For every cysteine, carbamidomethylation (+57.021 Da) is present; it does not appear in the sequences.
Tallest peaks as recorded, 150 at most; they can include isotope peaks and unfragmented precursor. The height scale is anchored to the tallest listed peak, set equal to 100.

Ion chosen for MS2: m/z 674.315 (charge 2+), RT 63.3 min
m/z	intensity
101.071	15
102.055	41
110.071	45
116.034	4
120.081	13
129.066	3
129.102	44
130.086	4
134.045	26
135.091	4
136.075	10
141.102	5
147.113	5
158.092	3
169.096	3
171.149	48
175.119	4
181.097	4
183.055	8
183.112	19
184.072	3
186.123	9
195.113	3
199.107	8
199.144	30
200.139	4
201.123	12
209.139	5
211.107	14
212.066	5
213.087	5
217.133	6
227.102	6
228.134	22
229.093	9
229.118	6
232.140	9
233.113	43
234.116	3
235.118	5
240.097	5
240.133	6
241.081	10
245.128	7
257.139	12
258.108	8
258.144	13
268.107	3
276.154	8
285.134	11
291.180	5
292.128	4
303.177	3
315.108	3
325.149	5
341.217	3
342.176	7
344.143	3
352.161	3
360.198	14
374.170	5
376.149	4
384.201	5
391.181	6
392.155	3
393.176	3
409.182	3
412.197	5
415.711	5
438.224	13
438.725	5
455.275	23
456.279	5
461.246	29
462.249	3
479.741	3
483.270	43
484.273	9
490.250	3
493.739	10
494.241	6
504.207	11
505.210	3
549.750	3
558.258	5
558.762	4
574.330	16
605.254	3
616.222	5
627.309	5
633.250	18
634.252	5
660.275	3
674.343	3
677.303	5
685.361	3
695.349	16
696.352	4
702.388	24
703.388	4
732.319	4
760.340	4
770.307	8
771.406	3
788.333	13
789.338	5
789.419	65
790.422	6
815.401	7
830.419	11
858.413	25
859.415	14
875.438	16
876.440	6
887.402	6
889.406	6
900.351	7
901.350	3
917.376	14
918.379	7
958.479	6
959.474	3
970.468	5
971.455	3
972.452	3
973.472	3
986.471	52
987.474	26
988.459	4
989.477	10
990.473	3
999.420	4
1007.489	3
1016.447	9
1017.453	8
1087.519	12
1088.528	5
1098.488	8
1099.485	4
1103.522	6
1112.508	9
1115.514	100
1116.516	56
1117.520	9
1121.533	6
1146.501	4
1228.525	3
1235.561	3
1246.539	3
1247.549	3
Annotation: 101.071 imm. Q; 102.055 imm. E; 110.071 imm. H; 116.034 y(1)-H2O; 120.081 imm. F; 134.045 y(1); 136.075 imm. Y; 171.149 a(2); 199.144 b(2); 233.113 y(2); 234.116 y(2)+i; 344.143 y(3)-H2O; 376.149 PDY internal; 384.201 VFH internal; 455.275 a(4); 456.279 a(4)+i; 483.270 b(4); 484.273 b(4)+i; 493.739 b(8)^2; 494.241 b(8)^2+i; 504.207 PDYQ internal; 505.210 PDYQ internal+i; 549.750 b(9)-NH3^2; 558.258 b(9)^2; 558.762 b(9)^2+i; 633.250 PDYQE internal; 634.252 PDYQE internal+i; 695.349 b(6); 696.352 b(6)+i; 732.319 PDYQEV internal; 830.419 a(7); 858.413 b(7); 859.415 b(7)+i; 958.479 a(8); 986.471 b(8); 987.474 b(8)+i; 1087.519 a(9); 1088.528 a(9)+i; 1098.488 b(9)-NH3; 1099.485 b(9)-NH3+i; 1115.514 b(9); 1116.516 b(9)+i; 1117.520 b(9)+2i
Peptide candidates:
- VVFHPDYQEVD (prob. 99%)
Modified residues: none; Theoretical neutral mass: 1346.6143 Da; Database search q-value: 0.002; Source protein: Haptoglobin (LOC100067869, F6XWM5); Protein's organism: Equus caballus

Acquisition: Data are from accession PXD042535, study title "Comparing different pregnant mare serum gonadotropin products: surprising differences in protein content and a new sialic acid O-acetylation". The origin of the sample is Equus caballus. The digestion used trypsin. Measurements were performed with Q Exactive as the instrument.